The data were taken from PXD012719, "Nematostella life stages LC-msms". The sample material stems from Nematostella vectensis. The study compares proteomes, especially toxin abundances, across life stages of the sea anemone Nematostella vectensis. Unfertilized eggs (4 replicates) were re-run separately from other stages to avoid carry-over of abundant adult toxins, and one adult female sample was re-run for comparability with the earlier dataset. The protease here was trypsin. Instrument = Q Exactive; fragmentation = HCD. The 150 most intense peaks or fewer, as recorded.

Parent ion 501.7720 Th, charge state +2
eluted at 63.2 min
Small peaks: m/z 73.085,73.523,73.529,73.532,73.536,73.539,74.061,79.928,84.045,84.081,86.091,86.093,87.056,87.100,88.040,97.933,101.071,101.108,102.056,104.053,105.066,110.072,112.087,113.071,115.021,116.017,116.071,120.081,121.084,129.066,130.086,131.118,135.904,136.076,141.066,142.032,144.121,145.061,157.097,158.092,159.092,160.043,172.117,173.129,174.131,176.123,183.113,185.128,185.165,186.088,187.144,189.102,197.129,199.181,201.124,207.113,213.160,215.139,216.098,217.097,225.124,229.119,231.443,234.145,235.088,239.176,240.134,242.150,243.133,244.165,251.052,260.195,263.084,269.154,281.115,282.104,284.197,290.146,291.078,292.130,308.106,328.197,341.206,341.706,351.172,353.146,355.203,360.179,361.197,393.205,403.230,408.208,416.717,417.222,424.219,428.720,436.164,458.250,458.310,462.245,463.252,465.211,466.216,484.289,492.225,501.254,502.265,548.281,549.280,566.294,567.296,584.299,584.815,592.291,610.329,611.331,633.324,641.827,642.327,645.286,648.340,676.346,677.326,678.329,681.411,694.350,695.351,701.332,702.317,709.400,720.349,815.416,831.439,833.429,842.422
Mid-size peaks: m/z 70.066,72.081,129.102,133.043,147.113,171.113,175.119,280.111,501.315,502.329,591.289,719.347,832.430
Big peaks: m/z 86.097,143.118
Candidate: AVLQETWR
Chance of being right: 0.99
Monoisotopic mass: 1001.5294 Da
Error: +0.0 ppm
Share of listed intensity explained: 50%
Bonds covered: 6 of 7
From protein: Arsenite methyltransferase (NEMVEDRAFT_v1g98842, A7RZM6)
Residues: 163-170
Precursor neutral mass: 1001.529 Da
Order not shown by the fragments: A1-V2
Matched peaks: 72.081 -> V immonium, 73.085 -> V immonium isotope, 74.061 -> T immonium, 84.045 -> E-18 immonium, 86.097 -> L/I immonium, 87.100 -> L/I immonium isotope, 101.071 -> Q immonium, 102.056 -> E immonium, 112.087 -> R-17 immonium, 143.118 -> a2, 144.121 -> a2 isotope, 158.092 -> y1-17, 159.092 -> W immonium, 171.113 -> b2, 172.117 -> b2 isotope, 175.119 -> y1, 176.123 -> y1 isotope, 185.165 -> internal VL-28, 213.160 -> internal VL, 242.150 -> internal LQ, 284.197 -> b3, 351.172 -> y5-18^2, 360.179 -> y5^2, 361.197 -> y2, 408.208 -> y6-17^2, 416.717 -> y6^2, 417.222 -> y6^2 isotope, 462.245 -> y3, 463.252 -> y3 isotope, 591.289 -> y4, 592.291 -> y4 isotope, 701.332 -> y5-18, 702.317 -> y5-17, 719.347 -> y5, 720.349 -> y5 isotope, 832.430 -> y6, 833.429 -> y6 isotope